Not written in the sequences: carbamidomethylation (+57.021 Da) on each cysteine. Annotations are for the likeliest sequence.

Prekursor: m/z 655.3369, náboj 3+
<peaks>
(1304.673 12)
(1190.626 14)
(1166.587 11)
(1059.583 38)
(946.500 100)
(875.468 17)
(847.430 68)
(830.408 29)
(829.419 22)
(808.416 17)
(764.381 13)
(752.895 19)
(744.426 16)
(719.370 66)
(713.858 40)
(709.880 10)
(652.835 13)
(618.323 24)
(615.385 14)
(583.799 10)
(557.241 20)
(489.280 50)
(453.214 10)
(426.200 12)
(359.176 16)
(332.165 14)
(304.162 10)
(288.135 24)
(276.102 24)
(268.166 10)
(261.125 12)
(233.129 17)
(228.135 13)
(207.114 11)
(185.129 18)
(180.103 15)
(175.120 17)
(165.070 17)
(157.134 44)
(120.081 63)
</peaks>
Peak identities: y1 = 175.12 | y2 = 304.16 | y4 = 489.28 | y5 = 618.32 | y6 = 719.37 | y7 = 847.43 | y8 = 946.50 | y9 = 1059.58 | y10 = 1190.63 | y11 = 1304.67 | y11^2+ = 652.84 | y13^2+ = 752.90 | b2 = 185.13 | b3 = 332.17 | y7-18 = 829.42 | y7-17 = 830.41 | y14-17^2+ = 808.42 | b3-64 = 268.17 | a2 = 157.13 | LN internal = 228.14 | M(ox)Q internal = 276.10 | LNM internal = 359.18
Ranking: {"ALM(ox)QSLNMLVQTEGKER": 0.99}
Mods: oxidation on M3 | Calculated mass: 1962.9867 Da | Share of listed intensity explained: 66% | Backbone bonds with an ion: 13 of 16 | Protein: Probable bifunctional dTTP/UTP pyrophosphatase/methyltransferase protein (ASMTL, O95671) | Order not fixed by the main ion series: A1-L2, S5-L6, G14-K15

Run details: Sample organism: Homo sapiens. Proteins were cut into peptides with trypsin. Fragmentation method: HCD.